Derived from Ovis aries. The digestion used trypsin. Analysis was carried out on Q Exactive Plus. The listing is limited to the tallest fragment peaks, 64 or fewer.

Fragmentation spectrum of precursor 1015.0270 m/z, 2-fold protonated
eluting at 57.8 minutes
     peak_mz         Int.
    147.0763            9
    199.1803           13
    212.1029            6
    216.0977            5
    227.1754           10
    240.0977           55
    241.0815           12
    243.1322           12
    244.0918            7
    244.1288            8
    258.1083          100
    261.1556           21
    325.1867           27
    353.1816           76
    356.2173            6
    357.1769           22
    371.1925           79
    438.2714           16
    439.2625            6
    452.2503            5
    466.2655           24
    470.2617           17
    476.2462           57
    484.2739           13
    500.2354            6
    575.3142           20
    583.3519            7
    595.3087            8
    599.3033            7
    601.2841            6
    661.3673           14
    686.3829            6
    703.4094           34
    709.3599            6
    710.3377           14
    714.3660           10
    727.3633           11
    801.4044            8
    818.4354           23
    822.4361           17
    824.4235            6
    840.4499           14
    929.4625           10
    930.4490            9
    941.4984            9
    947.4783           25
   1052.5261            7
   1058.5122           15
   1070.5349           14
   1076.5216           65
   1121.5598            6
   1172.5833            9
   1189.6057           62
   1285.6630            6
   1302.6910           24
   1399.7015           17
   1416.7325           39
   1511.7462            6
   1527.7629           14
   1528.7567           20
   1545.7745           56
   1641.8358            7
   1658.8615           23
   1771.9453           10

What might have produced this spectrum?
#1 EQLIENLIEEDKVSQNK (firm, 99%)

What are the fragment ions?
261.16 is y2+ +NK, 476.25 is y4+ +SQ, 575.31 is y5+ +V, 703.41 is y6+ +K, 818.44 is y7+ +D, 947.48 is y8+ +E, 1076.52 is y9+ +E, 1189.61 is y10+ +I, 595.31 is y10++, 1302.69 is y11+ +L, 1416.73 is y12+ +N, 1545.77 is y13+ +E, 1658.86 is y14+ +I, 1771.95 is y15+ +L, 258.11 is b2+ +EQ, 371.19 is b3+ +L, 484.27 is b4+ +I, 727.36 is b6+ +EN, 840.45 is b7+ +L, 244.13 is y2-NH3+, 686.38 is y6-NH3+, 801.40 is y7-NH3+, 929.46 is y8-H2O+, 930.45 is y8-NH3+, 1058.51 is y9-H2O+, 1172.58 is y10-NH3+, 1285.66 is y11-NH3+, 1399.70 is y12-NH3+, 1527.76 is y13-H2O+, 1528.76 is y13-NH3+, 1641.84 is y14-NH3+, 941.50 is y16-H2O++, 240.10 is b2-H2O+, 241.08 is b2-NH3+, 353.18 is b3-H2O+, 466.27 is b4-H2O+, 710.34 is b6-NH3+, 822.44 is b7-H2O+, 199.18 is int(LI-CO), 216.10 is int(SQ), 227.18 is int(LI), 243.13 is int(IE), 244.09 is int(EN), 356.22 is int(LIE), 357.18 is int(IEN), 470.26 is int(LIEN)